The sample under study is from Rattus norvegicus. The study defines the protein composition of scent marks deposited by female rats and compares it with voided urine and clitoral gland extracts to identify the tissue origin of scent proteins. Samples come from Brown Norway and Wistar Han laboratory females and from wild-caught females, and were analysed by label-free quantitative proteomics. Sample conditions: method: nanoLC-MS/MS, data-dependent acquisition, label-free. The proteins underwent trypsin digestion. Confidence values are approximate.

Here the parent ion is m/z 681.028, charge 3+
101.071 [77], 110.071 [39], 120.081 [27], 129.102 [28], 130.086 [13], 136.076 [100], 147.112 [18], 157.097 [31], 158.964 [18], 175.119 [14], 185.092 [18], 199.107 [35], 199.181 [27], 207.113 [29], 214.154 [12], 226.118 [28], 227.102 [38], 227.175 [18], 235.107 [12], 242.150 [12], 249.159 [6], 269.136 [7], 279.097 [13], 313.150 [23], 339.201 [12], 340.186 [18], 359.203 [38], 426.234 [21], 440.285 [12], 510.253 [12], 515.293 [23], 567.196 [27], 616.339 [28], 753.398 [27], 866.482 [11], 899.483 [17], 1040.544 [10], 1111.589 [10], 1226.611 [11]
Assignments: 175.119 (y1 +R), 359.203 (y3 +PS), 515.293 (y5 +GV), 616.339 (y6 +T), 753.398 (y7 +H), 866.482 (y8 +L), 1040.544 (y10 +SS), 1111.589 (y11 +A), 1226.611 (y12 +D), 185.092 (b2 +SP), 313.150 (b3 +Q), 426.234 (b4 +L), 157.097 (a2), 199.181 (int. LL-CO), 214.154 (int. QL-CO), 226.118 (int. PQ), 227.175 (int. LL), 242.150 (int. QL), 279.097 (int. YD), 339.201 (int. PQL), 101.071 (imm Q), 110.071 (imm H), 136.076 (imm Y)
Best match: SPQLLIYDASSLHTGVPSR
Assignment confidence: 99%
Mods: none
Intensity explained: 66%
Bonds covered: 12 of 18
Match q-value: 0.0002
Source protein: Ig-like domain-containing protein (A0ABK0L0C2)
Protein positions: 43-61
Species: Rattus norvegicus
Order not shown by the fragments: S1-P2, L5-Y7, G15-V16, P17-S18